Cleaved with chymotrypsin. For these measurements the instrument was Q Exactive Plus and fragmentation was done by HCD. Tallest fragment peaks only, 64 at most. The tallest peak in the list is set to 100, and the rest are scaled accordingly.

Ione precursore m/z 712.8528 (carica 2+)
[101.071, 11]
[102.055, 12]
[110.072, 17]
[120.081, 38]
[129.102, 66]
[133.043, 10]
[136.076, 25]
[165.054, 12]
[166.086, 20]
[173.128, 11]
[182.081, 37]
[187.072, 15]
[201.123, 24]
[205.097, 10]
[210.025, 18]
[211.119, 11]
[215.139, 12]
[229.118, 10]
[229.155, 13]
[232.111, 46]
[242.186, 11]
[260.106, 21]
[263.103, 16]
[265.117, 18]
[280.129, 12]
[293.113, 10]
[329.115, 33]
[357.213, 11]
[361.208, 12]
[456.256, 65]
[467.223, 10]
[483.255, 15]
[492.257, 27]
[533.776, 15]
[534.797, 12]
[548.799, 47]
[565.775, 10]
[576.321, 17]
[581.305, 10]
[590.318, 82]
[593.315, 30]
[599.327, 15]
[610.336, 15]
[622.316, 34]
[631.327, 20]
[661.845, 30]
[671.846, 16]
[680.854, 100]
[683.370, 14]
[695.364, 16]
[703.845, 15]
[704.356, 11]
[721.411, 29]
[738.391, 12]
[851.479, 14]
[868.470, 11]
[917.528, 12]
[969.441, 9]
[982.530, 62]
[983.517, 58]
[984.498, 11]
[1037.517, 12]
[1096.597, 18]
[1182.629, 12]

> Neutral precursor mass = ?
It is 1423.691 Da, since (m/z − 1.00728) × 2 gives that value.

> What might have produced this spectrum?
ARLDHKFDLM(+15.99)Y (confidence 99%)

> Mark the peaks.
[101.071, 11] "?"
[102.055, 12] "?"
[110.072, 17] "imm H"
[120.081, 38] "imm F"
[129.102, 66] "?"
[133.043, 10] "?"
[136.076, 25] "imm Y"
[165.054, 12] "?"
[166.086, 20] "?"
[173.128, 11] "?"
[182.081, 37] "y1"
[187.072, 15] "?"
[201.123, 24] "?"
[205.097, 10] "?"
[210.025, 18] "?"
[211.119, 11] "b2-NH3"
[215.139, 12] "?"
[229.118, 10] "?"
[229.155, 13] "?"
[232.111, 46] "?"
[242.186, 11] "?"
[260.106, 21] "?"
[263.103, 16] "?"
[265.117, 18] "y2-CH4SO"
[280.129, 12] "?"
[293.113, 10] "?"
[329.115, 33] "y2"
[357.213, 11] "?"
[361.208, 12] "b6++"
[456.256, 65] "b4"
[467.223, 10] "?"
[483.255, 15] "b8-H2O++"
[492.257, 27] "b8++"
[533.776, 15] "?"
[534.797, 12] "?"
[548.799, 47] "b9++"
[565.775, 10] "?"
[576.321, 17] "?"
[581.305, 10] "?"
[590.318, 82] "?"
[593.315, 30] "b5"
[599.327, 15] "?"
[610.336, 15] "?"
[622.316, 34] "b10++"
[631.327, 20] "?"
[661.845, 30] "?"
[671.846, 16] "?"
[680.854, 100] "parent-CH4SO++"
[683.370, 14] "?"
[695.364, 16] "?"
[703.845, 15] "parent-H2O++"
[704.356, 11] "?"
[721.411, 29] "b6"
[738.391, 12] "?"
[851.479, 14] "?"
[868.470, 11] "b7"
[917.528, 12] "?"
[969.441, 9] "y7"
[982.530, 62] "?"
[983.517, 58] "b8"
[984.498, 11] "?"
[1037.517, 12] "?"
[1096.597, 18] "b9"
[1182.629, 12] "?"

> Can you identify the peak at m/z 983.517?
m/z 983.517 is due to b8, that is, the first 8 residues (ARLDHKFD), charge 1+.

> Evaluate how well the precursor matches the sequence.
theoretical_mz=712.8532; error=-0.5 ppm.